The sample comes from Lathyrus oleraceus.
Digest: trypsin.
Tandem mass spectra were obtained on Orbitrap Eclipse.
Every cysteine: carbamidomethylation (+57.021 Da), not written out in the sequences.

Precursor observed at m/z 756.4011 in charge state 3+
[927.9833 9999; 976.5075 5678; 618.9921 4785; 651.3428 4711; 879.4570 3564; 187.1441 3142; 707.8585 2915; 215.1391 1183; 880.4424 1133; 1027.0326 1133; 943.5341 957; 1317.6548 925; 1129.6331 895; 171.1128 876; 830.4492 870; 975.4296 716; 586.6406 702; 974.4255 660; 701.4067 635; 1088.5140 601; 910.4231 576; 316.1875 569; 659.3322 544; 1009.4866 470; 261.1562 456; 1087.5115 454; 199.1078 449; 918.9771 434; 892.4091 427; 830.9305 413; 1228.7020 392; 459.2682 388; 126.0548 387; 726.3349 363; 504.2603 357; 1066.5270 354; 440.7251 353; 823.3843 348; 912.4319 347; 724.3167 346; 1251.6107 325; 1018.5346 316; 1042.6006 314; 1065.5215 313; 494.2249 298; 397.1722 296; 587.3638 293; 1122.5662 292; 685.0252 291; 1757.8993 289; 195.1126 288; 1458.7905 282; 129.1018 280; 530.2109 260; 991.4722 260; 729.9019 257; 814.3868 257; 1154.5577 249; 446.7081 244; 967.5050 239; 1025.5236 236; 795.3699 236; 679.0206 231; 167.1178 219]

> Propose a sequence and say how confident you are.
TITPPPSDTEVSVLENKNLGR
P(correct): 99%
Not ruled out: nothing close

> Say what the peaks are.
- int. PP-CO, 167.1178
- int. LG, 171.1128
- a2, 187.1441
- int. PP, 195.1126
- int. TP, 199.1078
- b2, 215.1391
- b3, 316.1875
- int. PPSD, 397.1722
- y4, 459.2682
- int. PPPSD, 494.2249
- int. PSDTE, 530.2109
- y5, 587.3638
- y18+++, 651.3428
- y19+++, 685.0252
- y6, 701.4067
- y13++, 729.9019
- y7, 830.4492
- y15++, 830.9305
- y16++, 879.4570
- y17-H2O++, 918.9771
- y17++, 927.9833
- y8, 943.5341
- y18-H2O++, 967.5050
- y18++, 976.5075
- b19++, 1018.5346
- y19++, 1027.0326
- y9, 1042.6006
- y10, 1129.6331
- y11, 1228.7020
- y13, 1458.7905
- y16, 1757.8993